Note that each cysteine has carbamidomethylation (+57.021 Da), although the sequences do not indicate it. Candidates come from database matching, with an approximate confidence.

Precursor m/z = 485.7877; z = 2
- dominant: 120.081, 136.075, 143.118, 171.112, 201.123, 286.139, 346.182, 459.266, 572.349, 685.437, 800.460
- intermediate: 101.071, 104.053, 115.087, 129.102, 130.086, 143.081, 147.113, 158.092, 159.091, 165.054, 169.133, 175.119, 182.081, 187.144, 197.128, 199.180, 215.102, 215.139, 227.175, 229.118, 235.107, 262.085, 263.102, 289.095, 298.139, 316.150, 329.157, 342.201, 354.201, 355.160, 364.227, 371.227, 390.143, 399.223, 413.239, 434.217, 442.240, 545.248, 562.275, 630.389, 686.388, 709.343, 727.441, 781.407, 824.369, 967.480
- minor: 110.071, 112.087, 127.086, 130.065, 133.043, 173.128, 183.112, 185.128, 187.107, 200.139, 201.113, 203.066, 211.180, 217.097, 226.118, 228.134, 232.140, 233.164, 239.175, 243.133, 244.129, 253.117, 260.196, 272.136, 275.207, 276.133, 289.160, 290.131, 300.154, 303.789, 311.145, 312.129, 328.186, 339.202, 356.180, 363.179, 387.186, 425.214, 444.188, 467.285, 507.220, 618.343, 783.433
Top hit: DLGIIIGGGR
Posterior probability: 99%
Modified residues: none
Molecular formula: C42H75N13O13
Matched intensity: 32%
Backbone bonds with an ion: 8 of 9
Source protein: Disks large homolog 5-like (LOC116298492, A0A6P8I660)
Residues: 722-731
Fragment ions:
m/z 175.12: y1
m/z 232.14: y2
m/z 289.16: y3
m/z 346.18: y4
m/z 459.27: y5
m/z 572.35: y6
m/z 685.44: y7
m/z 229.12: b2
m/z 286.14: b3
m/z 399.22: b4
m/z 158.09: y1-17
m/z 272.14: y3-17
m/z 329.16: y4-17
m/z 442.24: y5-17
m/z 201.12: a2
m/z 371.23: a4
m/z 228.13: int(IGG)
m/z 112.09: immonium R-17

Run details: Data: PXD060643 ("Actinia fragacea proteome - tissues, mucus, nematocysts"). The origin of the sample is Actinia fragacea. Protein cleavage by trypsin. Acquired on Q Exactive HF.